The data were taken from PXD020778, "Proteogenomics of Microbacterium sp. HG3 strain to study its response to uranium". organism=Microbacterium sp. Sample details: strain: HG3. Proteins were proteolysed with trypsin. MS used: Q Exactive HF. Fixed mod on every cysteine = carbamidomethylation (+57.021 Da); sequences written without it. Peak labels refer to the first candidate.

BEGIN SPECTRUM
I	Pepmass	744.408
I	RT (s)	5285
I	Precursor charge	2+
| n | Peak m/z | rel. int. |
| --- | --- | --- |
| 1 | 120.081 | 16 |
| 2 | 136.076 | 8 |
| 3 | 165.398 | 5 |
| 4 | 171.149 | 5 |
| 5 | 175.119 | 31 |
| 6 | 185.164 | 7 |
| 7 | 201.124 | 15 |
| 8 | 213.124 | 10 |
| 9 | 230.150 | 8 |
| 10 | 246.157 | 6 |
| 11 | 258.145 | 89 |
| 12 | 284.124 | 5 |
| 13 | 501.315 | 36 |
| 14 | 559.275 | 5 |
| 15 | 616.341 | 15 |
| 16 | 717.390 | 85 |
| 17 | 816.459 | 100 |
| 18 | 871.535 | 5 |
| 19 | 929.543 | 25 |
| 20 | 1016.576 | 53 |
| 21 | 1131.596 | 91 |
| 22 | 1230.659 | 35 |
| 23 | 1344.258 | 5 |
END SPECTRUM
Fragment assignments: y1+ 175.119, y2+ 246.157, y5+ 501.315, y6+ 616.341, y7+ 717.390, y8+ 816.459, y9+ 929.543, y10+ 1016.576, y11+ 1131.596, y12+ 1230.659, b3+ 258.145, b6+ 559.275, a3+ 230.150, int. SL 201.124
Best hit: SGIVDSLVTDAALAR
Match confidence: 0.99
Close rivals: none
Modified residues: none; Calculated mass: 1486.7991 Da; Intensity explained: 90%; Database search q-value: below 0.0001; Observed mass: 1486.801 Da; Order not shown by the fragments: S1-I3, A11-L13